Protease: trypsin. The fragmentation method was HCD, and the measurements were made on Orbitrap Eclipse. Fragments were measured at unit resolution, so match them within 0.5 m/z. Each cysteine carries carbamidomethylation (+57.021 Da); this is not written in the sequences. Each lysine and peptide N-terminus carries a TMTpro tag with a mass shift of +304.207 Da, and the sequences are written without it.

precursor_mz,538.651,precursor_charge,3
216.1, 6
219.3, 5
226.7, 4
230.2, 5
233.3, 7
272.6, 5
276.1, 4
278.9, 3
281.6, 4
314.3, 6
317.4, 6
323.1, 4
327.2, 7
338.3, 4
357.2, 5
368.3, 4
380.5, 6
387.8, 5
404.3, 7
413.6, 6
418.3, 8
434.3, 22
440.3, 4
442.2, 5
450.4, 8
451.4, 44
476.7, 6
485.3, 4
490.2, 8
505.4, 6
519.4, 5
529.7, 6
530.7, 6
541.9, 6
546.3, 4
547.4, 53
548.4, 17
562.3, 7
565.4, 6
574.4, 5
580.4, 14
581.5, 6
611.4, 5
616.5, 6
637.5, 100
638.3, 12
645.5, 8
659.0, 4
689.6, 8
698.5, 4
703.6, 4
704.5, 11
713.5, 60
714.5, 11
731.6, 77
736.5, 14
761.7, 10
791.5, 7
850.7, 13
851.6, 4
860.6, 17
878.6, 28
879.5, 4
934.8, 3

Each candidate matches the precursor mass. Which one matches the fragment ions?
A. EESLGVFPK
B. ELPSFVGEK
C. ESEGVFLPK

Choice B, ELPSFVGEK.

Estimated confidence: almost certain
Fragment annotation: 637.5 y3; 731.6 b4; 547.4 b2; 451.4 y1; 878.6 b5; 548.4 b2 iso1; 860.6 b5-H2O; 736.5 y4; 580.4 y2; 581.5 y2 iso1; 616.5 a3; 519.4 a2; 879.5 b5 iso1